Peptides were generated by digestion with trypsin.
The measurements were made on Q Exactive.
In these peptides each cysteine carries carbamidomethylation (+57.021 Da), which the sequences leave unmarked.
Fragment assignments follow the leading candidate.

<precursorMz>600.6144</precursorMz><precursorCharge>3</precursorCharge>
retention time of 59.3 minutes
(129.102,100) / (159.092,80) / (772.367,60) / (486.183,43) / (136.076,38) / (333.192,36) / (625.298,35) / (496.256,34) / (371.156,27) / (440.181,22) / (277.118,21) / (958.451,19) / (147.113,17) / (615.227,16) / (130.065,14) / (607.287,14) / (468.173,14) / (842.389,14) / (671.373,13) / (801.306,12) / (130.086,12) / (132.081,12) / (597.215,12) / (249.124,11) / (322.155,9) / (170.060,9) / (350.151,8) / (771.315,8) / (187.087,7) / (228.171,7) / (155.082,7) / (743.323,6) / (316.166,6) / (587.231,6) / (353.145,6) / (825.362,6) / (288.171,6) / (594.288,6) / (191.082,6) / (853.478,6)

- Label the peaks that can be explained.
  {"y1 +K": 147.113, "y2 +W": 333.192, "y3 +Y": 496.256, "y4 +E": 625.298, "y5 +F": 772.367, "y6 +W": 958.451, "b2 +VK": 228.171, "b8": 842.389, "y1-H2O": 129.102, "y1-NH3": 130.086, "y2-NH3": 316.166, "y4-H2O": 607.287, "b8-NH3": 825.362, "int(PG)": 155.082, "int(FE-CO)": 249.124, "int(FE)": 277.118, "int(YW-CO)": 322.155, "int(YW)": 350.151, "int(PGTD)": 371.156, "int(FEY)": 440.181, "int(PGTDD)": 486.183, "int(PGTDDE)": 615.227, "immonium Y": 136.076, "immonium W": 159.092}

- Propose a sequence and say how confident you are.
    VKPGTDDEWFEYWK | 0.99

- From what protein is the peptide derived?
  Glycine--tRNA ligase (glyQS, A0A0B7GZ58, Treponema phagedenis), residues 209 to 222.

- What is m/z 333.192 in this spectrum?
  What appears at m/z 333.192 is y2, namely the last 2 residues (WK), charge 1+.

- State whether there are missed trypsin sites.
  None present.